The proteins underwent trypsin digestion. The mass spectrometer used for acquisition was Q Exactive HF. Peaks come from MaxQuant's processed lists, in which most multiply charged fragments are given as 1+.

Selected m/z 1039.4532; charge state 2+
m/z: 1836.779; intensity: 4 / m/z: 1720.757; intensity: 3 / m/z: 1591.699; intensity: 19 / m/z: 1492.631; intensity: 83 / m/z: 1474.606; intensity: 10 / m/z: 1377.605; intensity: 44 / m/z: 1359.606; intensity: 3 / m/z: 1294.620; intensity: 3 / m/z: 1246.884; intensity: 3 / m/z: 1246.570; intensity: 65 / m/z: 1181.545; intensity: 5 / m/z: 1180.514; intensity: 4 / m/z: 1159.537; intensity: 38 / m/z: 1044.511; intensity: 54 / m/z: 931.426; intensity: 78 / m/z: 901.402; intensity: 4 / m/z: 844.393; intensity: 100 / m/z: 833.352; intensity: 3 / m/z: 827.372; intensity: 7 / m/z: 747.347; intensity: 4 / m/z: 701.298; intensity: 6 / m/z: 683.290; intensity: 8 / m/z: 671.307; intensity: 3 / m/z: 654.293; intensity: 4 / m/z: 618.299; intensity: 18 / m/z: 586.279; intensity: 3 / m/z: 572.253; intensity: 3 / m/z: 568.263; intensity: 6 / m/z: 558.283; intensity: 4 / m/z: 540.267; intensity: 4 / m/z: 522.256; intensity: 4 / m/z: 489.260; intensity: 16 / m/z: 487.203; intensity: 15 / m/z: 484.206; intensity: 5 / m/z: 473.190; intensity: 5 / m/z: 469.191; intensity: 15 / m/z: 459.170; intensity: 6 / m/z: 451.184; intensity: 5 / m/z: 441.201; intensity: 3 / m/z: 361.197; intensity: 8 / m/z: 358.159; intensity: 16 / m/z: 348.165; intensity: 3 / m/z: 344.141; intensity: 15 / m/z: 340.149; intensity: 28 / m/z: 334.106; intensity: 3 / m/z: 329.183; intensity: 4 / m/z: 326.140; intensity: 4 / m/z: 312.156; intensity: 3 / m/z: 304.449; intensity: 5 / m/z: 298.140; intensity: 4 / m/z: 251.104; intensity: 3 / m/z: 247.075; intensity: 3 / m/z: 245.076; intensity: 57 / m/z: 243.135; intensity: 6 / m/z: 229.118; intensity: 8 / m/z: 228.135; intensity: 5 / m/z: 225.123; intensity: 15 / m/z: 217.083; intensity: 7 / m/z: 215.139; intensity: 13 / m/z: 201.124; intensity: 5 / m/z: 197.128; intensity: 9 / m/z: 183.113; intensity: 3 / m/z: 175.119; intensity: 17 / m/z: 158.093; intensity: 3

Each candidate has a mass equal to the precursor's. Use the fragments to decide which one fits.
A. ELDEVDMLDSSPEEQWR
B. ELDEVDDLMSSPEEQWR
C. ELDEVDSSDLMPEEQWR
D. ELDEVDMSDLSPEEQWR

The answer is ELDEVDMSDLSPEEQWR, option D. How many b and y ions match? 17 for A, 16 for B, 15 for C and 19 for D.

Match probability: 0.99
Matched peaks: 158.093 y_1-NH3; 175.119 y_1; 183.113 internal LS-H2O; 201.124 internal LS; 215.139 a_2; 217.083 internal DE-CO; 225.123 b_2-H2O; 229.118 internal LD; 243.135 b_2; 245.076 internal DE; 247.075 internal DM; 334.106 internal DMS; 340.149 b_3-H2O; 358.159 b_3; 361.197 y_2; 459.170 internal DEVD; 469.191 b_4-H2O; 484.206 internal PEEQ; 487.203 b_4; 489.260 y_3; 568.263 b_5-H2O; 586.279 b_5; 618.299 y_4; 683.290 b_6-H2O; 701.298 b_6; 747.347 y_5; 827.372 y_6-NH3; 844.393 y_6; 931.426 y_7; 1044.511 y_8; 1159.537 y_9; 1246.570 y_10; 1359.606 y_11-H2O; 1377.605 y_11; 1474.606 y_12-H2O; 1492.631 y_12; 1591.699 y_13; 1720.757 y_14